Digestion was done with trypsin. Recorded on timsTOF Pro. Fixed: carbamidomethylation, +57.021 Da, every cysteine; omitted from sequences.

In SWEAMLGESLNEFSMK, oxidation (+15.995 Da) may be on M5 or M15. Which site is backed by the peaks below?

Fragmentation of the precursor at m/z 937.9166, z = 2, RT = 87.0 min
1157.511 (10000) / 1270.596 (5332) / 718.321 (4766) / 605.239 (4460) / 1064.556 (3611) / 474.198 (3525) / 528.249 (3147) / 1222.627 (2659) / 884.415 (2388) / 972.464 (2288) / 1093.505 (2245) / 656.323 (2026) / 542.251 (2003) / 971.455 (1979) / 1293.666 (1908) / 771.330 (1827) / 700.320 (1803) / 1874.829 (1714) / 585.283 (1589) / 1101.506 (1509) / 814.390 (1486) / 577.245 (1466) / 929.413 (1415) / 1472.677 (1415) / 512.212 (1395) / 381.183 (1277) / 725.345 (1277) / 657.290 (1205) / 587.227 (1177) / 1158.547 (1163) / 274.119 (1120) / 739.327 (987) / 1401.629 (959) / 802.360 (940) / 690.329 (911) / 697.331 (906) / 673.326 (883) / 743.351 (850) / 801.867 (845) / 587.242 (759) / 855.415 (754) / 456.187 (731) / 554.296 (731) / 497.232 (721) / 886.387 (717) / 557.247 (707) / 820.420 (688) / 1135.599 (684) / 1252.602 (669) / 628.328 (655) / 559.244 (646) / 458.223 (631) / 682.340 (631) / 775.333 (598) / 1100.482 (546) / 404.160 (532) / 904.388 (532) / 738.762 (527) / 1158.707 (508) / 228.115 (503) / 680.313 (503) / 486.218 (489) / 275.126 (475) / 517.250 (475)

Answer: M15 (SWEAMLGESLNEFSM(ox)K). b6 at 718.321, y10 at 1157.511 and y11 at 1270.596: consistent with M15, not with M5.

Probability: 0.99
Peaks accounted for:
381.18 y3
528.25 y4
657.29 y5
771.33 y6
884.42 y7
971.46 y8
1100.48 y9
1157.51 y10
1270.60 y11
1401.63 y12
1472.68 y13
274.12 b2
474.20 b4
605.24 b5
718.32 b6
775.33 b7
904.39 b8
820.42 y7-64
1252.60 y11-18
456.19 b4-18
587.23 b5-18
700.32 b6-18
886.39 b8-18
577.25 a5
690.33 a6
929.41 prec-17(2+)
1874.83 prec
972.46 y8+i